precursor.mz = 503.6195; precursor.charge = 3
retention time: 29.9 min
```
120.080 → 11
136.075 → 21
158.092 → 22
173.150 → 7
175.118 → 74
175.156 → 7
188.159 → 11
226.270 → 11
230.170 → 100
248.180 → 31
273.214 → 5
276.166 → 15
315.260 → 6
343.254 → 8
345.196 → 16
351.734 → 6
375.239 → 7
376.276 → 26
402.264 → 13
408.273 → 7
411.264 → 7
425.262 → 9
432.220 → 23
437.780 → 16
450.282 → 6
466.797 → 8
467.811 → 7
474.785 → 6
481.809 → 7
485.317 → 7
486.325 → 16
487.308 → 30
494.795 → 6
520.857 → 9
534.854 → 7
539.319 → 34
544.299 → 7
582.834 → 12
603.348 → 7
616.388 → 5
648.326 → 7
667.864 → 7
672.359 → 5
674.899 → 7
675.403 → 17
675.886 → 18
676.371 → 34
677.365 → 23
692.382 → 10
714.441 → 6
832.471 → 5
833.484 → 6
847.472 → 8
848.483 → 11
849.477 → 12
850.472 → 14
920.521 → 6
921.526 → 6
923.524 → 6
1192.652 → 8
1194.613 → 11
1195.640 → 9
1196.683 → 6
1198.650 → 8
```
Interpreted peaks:
230.17	tag ion
175.12	y1+
539.32	b5++
432.22	y3+
158.09	y1-NH3+
345.20	b1+
582.83	y7++
120.08	imm F
425.26	b3++
667.86	b7++
603.35	b6++
481.81	b4++
351.73	b2++
Putative peptide: [+229.1629]-DK[+229.1629]FLDQER (confidence 99%)
Chemical formula: C61[13C]8H111N15[15N]2O20
Monoisotopic mass: 1507.8400 Da
Mass error: -2.2 ppm
Intensity explained: 37%
Backbone bonds with an ion: 7 of 7
From protein: Nuclear speckle splicing regulatory protein 1 (NSRP1, Q9H0G5)
Location: 464-471

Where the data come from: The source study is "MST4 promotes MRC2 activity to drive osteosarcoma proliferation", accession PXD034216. Sample origin: Homo sapiens. Recorded for this sample: strain: SaOS-2; material: osteosarcoma cells; tmt mix: MST4 overexpression and empty vector control, three replicates each. Proteolysis was carried out with trypsin. Spectra were acquired by HCD fragmentation; the instrument was Orbitrap Fusion.